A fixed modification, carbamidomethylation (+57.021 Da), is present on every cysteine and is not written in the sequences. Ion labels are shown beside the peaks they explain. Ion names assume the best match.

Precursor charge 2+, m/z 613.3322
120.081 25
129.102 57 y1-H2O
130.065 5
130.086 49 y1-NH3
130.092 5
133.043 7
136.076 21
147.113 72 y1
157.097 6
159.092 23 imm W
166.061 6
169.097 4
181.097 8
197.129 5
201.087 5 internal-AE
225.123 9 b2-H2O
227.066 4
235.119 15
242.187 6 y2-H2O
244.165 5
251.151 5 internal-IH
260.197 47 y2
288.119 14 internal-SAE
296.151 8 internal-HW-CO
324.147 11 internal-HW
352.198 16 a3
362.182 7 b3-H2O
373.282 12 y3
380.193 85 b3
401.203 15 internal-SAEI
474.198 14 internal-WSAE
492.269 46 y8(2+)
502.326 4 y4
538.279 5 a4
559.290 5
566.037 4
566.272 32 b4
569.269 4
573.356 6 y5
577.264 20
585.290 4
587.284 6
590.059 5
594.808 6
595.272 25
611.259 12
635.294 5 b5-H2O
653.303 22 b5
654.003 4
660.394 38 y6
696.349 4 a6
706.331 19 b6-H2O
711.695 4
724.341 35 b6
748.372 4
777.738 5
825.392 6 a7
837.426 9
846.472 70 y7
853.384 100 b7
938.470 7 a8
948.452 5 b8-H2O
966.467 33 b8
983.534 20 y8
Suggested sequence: [Acetyl]-SIHWSAEILK (99%)
Calculated mass: 1224.6503 Da | Explained intensity: 80% | Bond coverage: 8 of 9 | Protein match: GATOR complex protein WDR59 (LOC113493264, A0A7E5VFD9) | Residues: 2-11 | Species: Trichoplusia ni | Measured neutral mass: 1224.650 Da | Residues whose order the peaks leave open: S1-I2

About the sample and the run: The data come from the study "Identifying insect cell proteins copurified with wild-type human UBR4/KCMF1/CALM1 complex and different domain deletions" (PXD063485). The sample comes from Trichoplusia ni. Conditions of this sample: strain: High Five cells; material: purified recombinant human UBR4/KCMF1/CALM1 complex with copurified insect proteins; extract: HisTrap affinity and size-exclusion purification. Protease: trypsin. MS instrument: Orbitrap Exploris 480 | fragmentation: HCD.